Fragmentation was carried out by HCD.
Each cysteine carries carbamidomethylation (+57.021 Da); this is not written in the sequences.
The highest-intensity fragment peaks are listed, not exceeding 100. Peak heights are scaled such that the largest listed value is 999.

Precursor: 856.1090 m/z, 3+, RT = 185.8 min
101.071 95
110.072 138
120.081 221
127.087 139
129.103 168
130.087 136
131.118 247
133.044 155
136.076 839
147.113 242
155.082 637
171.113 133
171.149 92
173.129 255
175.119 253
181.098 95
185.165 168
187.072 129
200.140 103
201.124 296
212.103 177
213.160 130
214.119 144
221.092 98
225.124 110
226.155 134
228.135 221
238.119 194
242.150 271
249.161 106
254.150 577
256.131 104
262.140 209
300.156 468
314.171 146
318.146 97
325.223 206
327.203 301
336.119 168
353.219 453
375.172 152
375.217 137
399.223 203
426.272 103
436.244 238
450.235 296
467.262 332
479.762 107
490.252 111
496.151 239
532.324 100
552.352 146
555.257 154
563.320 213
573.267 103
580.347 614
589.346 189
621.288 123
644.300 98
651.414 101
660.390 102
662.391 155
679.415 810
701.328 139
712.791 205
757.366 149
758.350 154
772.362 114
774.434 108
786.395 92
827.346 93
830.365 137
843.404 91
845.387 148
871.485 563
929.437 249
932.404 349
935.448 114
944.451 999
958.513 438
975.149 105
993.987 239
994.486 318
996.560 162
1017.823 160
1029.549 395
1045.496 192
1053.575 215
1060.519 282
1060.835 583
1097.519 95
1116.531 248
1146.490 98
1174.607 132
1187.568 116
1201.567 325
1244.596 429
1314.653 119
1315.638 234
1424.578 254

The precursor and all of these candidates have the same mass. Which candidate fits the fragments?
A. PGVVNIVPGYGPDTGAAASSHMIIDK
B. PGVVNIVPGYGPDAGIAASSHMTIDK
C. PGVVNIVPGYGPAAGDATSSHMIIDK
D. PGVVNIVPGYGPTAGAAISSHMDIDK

D fits best. Matches (b and y ions) = 14 for A, 15 for B, 14 for C and 22 for D.

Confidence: 99%
Peak annotations:
  110.07 immonium H
  127.09 a2
  129.10 y1-H2O
  130.09 y1-NH3
  136.08 immonium Y
  147.11 y1
  155.08 b2
  173.13 internal IS-CO
  185.17 internal IV-CO
  200.14 internal NI-CO
  201.12 internal IS
  213.16 internal IV
  214.12 internal VN
  221.09 internal GY
  226.16 a3
  228.14 internal NI
  238.12 internal GPT-H2O
  254.15 b3
  256.13 internal GPT
  262.14 y2
  318.15 internal PGY
  325.22 a4
  327.20 internal VNI
  353.22 b4
  426.27 internal VVNI
  450.24 b5-NH3
  467.26 b5
  490.25 y4
  552.35 a6
  563.32 b6-NH3
  573.27 internal PGYGPT
  580.35 b6
  621.29 y5
  662.39 b7-NH3
  679.42 b7
  757.37 y15 2+
  758.35 y6
  845.39 y7
  935.45 y19-H2O 2+
  944.45 y19 2+
  993.99 y20 2+
  994.49 y20 2+ iso1
  996.56 b10
  1045.50 y9
  1053.58 b11
  1116.53 y10
  1187.57 y11
  1244.60 y12
  1315.64 y13